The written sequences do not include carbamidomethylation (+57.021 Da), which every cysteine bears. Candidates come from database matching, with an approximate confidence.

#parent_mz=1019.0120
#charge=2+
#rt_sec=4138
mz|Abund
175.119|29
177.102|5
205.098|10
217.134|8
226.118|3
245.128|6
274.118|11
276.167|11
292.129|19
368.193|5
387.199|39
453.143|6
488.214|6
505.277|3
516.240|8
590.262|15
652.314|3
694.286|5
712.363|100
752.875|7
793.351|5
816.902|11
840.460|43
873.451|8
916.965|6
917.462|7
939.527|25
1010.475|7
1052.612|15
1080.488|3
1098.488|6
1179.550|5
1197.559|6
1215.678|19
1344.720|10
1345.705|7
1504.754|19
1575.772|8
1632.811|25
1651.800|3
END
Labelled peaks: 175.119 [y1 +R]; 387.199 [y3 +PD]; 516.240 [y4 +E]; 712.363 [y6 +PV]; 840.460 [y7 +K]; 939.527 [y8 +V]; 1052.612 [y9 +L]; 1215.678 [y10 +Y]; 1344.720 [y11 +E]; 1504.754 [y12 +C]; 752.875 [y12++]; 1575.772 [y13 +A]; 1632.811 [y14 +G]; 816.902 [y14++]; 873.451 [y15++ +L]; 916.965 [y16++ +S]; 205.098 [b2 +GF]; 292.129 [b3 +S]; 1098.488 [b10]; 1197.559 [b11 +V]; 274.118 [b3-H2O]; 1080.488 [b10-H2O]; 1179.550 [b11-H2O]; 177.102 [a2]; 453.143 [int CEY]; 917.462 [y16++ 13C]
Match: GFSLGACEYLVKPVEPDR - 99%
Theoretical neutral mass: 2036.0037 Da
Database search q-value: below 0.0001
Measured neutral mass: 2036.009 Da
Stretches of unproven order: G1-F2, P13-V14, P16-D17

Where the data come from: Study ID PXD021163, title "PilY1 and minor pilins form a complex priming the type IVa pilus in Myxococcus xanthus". Source species: Myxococcus xanthus DK 1622. The sample: strain: DK1622 derivative. Cleaved with trypsin. Data were collected on Q Exactive.